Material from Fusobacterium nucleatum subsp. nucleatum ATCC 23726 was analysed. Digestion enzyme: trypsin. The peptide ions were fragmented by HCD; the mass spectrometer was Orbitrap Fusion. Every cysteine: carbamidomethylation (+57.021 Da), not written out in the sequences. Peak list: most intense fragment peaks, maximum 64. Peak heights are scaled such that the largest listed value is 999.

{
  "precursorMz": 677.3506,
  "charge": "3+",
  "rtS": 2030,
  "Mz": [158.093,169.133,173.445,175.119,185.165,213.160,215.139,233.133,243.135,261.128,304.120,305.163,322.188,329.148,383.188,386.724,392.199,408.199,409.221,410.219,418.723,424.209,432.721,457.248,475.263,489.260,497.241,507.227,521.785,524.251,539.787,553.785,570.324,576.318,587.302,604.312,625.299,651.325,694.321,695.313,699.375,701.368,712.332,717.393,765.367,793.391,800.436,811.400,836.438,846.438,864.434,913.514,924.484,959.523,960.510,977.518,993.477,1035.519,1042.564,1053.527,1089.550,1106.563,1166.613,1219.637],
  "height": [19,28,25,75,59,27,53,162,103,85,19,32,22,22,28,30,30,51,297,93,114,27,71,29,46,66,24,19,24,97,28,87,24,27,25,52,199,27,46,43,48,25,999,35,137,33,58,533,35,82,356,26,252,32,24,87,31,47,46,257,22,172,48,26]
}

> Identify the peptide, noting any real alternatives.
M(ox)IFKDNVLELVSTDSFR (99%)

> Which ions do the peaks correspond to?
712.33 → y6+
811.40 → y7+
864.43 → b7+
409.22 → y3+
1053.53 → y9+
924.48 → y8+
625.30 → y5+
1106.56 → b9+
233.13 → a2+
765.37 → b6+
243.14 → int. LE
524.25 → y4+
977.52 → b8+
553.79 → b9++
261.13 → b2+
175.12 → y1+
432.72 → b7++
489.26 → b8++
185.17 → int. VL-CO
800.44 → b7-CH4SO+
215.14 → int. LE-CO
408.20 → b3+
1166.61 → y10+
1035.52 → y9-H2O+
1042.56 → b9-CH4SO+
694.32 → y6-H2O+
836.44 → a7+
793.39 → y7-H2O+
305.16 → y2-NH3+
392.20 → y3-NH3+
383.19 → b6++
424.21 → b7-NH3++
213.16 → int. VL
651.33 → b5+
1219.64 → b10+
913.51 → b8-CH4SO+
701.37 → b6-CH4SO+
329.15 → int. DNV
322.19 → y2+
158.09 → y1-NH3+
507.23 → y4-NH3+

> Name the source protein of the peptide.
DNA polymerase III, beta subunit (dnaN, D5RAM5), residues 155 to 171.